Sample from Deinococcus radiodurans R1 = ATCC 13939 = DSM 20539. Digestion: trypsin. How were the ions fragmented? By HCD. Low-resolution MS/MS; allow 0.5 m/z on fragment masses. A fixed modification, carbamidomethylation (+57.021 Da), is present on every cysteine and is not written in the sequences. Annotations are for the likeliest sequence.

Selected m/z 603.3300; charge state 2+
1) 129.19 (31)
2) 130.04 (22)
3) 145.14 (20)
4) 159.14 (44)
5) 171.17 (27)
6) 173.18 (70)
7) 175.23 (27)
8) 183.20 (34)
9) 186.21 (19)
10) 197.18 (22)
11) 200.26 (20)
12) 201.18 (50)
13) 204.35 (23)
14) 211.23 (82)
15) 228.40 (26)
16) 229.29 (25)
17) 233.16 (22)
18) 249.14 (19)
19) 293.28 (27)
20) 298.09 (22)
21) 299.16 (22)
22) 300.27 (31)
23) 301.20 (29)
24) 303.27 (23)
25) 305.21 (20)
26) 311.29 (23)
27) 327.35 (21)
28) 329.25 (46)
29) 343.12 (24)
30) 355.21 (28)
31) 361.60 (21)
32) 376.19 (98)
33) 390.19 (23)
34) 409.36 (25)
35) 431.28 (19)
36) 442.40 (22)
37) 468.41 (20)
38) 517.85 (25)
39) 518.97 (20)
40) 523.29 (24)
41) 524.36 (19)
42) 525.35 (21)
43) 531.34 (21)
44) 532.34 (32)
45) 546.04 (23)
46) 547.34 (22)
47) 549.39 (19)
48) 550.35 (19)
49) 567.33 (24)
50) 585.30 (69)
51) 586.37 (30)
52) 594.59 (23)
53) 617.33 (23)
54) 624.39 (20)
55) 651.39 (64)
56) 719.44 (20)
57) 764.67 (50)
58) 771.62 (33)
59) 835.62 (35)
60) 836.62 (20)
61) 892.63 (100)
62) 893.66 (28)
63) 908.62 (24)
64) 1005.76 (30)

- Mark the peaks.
  129.19 (y1-H2O+) | 173.18 (a2+) | 183.20 (b2-H2O+) | 186.21 (y2-H2O+) | 201.18 (b2+) | 204.35 (y2+) | 298.09 (y6++) | 442.40 (b5+) | 523.29 (y5+) | 651.39 (y7+) | 764.67 (y8+) | 835.62 (y9+) | 836.62 (y9+ isotope) | 892.63 (y10+) | 893.66 (y10+ isotope) | 1005.76 (y11+)

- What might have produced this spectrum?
  SLIGAIGAGFDGK
Confidence in the match: very high

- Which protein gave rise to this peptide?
  DNA topoisomerase (ATP-hydrolyzing) (DR_0906, Q9RVW5), residues 488 to 500.